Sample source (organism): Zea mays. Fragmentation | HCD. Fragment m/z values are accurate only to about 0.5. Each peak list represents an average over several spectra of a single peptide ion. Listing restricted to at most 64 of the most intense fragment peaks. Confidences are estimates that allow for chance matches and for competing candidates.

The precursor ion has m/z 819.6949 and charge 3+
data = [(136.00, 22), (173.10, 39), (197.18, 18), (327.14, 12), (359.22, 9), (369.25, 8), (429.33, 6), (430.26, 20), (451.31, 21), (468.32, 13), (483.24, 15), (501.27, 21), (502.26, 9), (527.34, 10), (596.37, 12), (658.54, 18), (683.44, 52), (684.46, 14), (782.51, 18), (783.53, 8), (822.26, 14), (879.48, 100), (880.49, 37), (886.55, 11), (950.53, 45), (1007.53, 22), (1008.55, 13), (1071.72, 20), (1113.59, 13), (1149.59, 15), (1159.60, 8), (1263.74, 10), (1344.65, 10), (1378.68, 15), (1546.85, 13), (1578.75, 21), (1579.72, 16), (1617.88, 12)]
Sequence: AEDNAADEADRWYAPVSQQPSH
Estimated confidence: 90%
Chemical formula: C104H149N31O39
Monoisotopic mass: 2456.0629 Da
Order not fixed by the main ion series: A1-D3, A6-W12, Q19-H22
Assigned peaks: 173.10 (a2); 430.26 (b4); 451.31 (y4-NH3); 468.32 (y4); 483.24 (b5-H2O); 501.27 (b5); 502.26 (b5 13C); 596.37 (y5); 683.44 (y6); 684.46 (y6 13C); 782.51 (y7); 783.53 (y7 13C); 879.48 (y8); 880.49 (y8 13C); 950.53 (y9); 1071.72 (y19(2+)); 1113.59 (y10); 1344.65 (b12); 1578.75 (b14); 1579.72 (b14 13C)